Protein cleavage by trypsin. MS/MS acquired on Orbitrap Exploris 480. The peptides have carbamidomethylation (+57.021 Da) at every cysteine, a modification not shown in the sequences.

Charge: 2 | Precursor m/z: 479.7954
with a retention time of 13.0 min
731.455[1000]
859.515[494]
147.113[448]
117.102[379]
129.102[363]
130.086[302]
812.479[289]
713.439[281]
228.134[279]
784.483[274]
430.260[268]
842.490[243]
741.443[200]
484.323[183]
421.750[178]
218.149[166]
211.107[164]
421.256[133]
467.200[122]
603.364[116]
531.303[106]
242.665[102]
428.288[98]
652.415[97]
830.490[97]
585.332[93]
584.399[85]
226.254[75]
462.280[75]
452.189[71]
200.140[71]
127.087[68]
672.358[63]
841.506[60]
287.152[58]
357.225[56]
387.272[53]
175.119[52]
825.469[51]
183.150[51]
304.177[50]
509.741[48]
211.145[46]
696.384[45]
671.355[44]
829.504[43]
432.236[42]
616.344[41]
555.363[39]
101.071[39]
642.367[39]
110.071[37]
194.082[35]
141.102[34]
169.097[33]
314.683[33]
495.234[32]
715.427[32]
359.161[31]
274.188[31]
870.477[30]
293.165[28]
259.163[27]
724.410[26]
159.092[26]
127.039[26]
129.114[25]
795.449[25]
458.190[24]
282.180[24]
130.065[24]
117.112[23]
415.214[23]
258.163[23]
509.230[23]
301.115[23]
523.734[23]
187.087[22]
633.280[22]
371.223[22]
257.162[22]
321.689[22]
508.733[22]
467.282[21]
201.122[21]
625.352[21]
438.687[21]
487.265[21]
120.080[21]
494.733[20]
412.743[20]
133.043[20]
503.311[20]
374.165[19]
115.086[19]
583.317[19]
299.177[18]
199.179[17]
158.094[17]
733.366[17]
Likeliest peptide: VQFRPLAK
Conf.: 99%
Modifications: none; Formula: C45H75N13O10; Calculated monoisotopic mass: 957.5760 Da; Precursor mass error: +0.3 ppm; Bonds covered: 6 of 7
Ion assignments:
  101.071 imm Q
  120.080 imm F
  129.102 y1-H2O
  129.114 imm R
  130.086 y1-NH3
  147.113 y1
  183.150 PL-CO internal
  200.140 a2
  201.122 y2-NH3
  211.107 b2-NH3
  211.145 PL internal
  218.149 y2
  228.134 b2
  282.180 PLA internal
  304.177 FR internal
  314.683 b5(2+)
  371.223 b6(2+)
  421.750 y7-NH3(2+)
  428.288 y4
  430.260 y7(2+)
  432.236 QFR internal
  503.311 a4
  531.303 b4
  724.410 b6-NH3
  731.455 y6
  741.443 b6
  784.483 a7
  795.449 b7-NH3
  812.479 b7
  842.490 y7-NH3
  859.515 y7